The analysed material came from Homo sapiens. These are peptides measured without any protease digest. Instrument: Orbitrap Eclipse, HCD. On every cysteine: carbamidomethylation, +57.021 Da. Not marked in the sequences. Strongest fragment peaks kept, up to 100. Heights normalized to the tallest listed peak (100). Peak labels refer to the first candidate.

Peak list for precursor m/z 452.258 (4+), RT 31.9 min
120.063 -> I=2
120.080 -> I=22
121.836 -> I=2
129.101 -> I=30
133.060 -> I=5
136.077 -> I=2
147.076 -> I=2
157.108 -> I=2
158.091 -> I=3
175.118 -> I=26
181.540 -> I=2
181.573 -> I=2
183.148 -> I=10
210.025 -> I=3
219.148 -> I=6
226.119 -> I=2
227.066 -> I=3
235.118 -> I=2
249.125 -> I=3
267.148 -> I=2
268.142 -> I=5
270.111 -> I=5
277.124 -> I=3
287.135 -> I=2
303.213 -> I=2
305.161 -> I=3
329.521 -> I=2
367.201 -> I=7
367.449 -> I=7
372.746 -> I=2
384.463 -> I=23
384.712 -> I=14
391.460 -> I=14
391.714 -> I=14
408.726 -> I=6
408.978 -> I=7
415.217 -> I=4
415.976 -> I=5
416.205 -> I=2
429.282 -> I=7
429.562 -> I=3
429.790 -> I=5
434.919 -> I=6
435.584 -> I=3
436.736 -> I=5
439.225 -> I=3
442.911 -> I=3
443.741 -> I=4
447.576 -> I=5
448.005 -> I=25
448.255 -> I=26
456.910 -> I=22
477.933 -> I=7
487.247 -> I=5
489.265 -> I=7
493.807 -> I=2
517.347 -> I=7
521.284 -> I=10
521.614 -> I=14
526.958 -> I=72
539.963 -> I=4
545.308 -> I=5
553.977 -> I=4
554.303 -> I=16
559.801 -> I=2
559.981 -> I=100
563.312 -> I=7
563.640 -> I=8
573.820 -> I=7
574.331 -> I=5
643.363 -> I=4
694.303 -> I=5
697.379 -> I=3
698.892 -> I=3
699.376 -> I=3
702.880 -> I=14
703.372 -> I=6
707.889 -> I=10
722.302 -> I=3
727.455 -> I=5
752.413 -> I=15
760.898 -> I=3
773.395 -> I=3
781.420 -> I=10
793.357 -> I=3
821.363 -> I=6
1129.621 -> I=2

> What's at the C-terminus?
Arginine, symbol R.

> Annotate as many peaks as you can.
175.118 (y_1+) | 303.213 (y_2+) | 517.347 (y_4+) | 372.746 (y_6++) | 429.282 (y_7++) | 493.807 (y_8++) | 573.820 (y_9++) | 434.919 (y_10+++) | 477.933 (y_11+++) | 526.958 (y_12+++) | 559.981 (y_13+++) | 752.413 (b_12++) | 157.108 (y_1-H2O+) | 158.091 (y_1-NH3+) | 727.455 (y_6-NH3+) | 1129.621 (y_9-NH3+) | 707.889 (y_11-NH3++) | 781.420 (y_12-NH3++) | 487.247 (b_4-NH3+) | 643.363 (b_5-NH3+) | 448.005 (precursor-NH3++++) | 120.080 (Imm-F) | 448.255 (precursor-NH3++++ isotope)

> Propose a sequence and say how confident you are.
KVFERCELARTLKR (0.99)

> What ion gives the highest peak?
m/z 559.981 corresponds to y_13+++, i.e. the last 13 residues (VFERCELARTLKR), charge 3+.